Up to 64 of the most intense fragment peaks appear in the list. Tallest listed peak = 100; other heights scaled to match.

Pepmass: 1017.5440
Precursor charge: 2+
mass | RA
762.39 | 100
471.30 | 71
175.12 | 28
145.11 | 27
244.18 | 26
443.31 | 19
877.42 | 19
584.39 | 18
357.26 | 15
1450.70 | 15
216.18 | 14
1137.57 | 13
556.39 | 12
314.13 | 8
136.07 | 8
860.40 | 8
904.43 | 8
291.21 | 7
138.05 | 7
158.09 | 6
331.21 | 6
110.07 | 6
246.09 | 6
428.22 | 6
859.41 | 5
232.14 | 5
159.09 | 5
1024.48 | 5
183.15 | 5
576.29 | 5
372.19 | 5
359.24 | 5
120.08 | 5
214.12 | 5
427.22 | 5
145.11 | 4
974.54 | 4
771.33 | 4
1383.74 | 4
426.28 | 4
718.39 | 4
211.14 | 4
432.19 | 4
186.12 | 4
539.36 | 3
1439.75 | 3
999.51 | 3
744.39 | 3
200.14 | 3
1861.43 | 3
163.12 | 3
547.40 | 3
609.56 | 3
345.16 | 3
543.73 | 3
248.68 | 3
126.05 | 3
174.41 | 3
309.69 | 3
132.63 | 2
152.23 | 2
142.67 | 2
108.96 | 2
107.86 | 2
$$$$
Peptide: [+144.1021]-VLNLPTDLFN[+0.9840]SVMNVGR
Posterior probability: 0.99
Molecular formula: C87[13C]3H148N23[15N]O27S
Theoretical neutral mass: 2033.0737 Da
Precursor mass error: -0.1 ppm
Cleavages seen: 12 of 16
From protein: Ropporin-1 (Ropn1, Q9ESG2)
Residues: 96-112
Precursor neutral mass: 2033.073 Da
Residues the ladder does not order: P5-D7, S11-V12, M13-N14
What each peak is:
m/z 762.39: y7
m/z 471.30: b3
m/z 175.12: y1
m/z 145.11: intact tag
m/z 244.18: b1
m/z 443.31: a3
m/z 877.42: y8
m/z 584.39: b4
m/z 357.26: b2
m/z 1450.70: y13
m/z 216.18: a1
m/z 1137.57: y10
m/z 556.39: a4
m/z 314.13: internal PTD
m/z 860.40: y8-NH3
m/z 158.09: y1-NH3
m/z 331.21: y3
m/z 246.09: internal MN
m/z 428.22: y4-NH3
m/z 859.41: y8-H2O
m/z 232.14: y2
m/z 1024.48: y9
m/z 183.15: internal LP-CO
m/z 576.29: y5
m/z 120.08: imm(F)
m/z 214.12: internal NV
m/z 427.22: internal LPTD
m/z 211.14: internal LP
m/z 432.19: internal SVMN
m/z 186.12: internal NV-CO
m/z 744.39: y7-H2O
m/z 345.16: internal VMN

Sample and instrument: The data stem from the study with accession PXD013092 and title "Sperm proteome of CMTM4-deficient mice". Source species: Mus musculus. Proteolysis was carried out with trypsin. Which instrument? Q Exactive.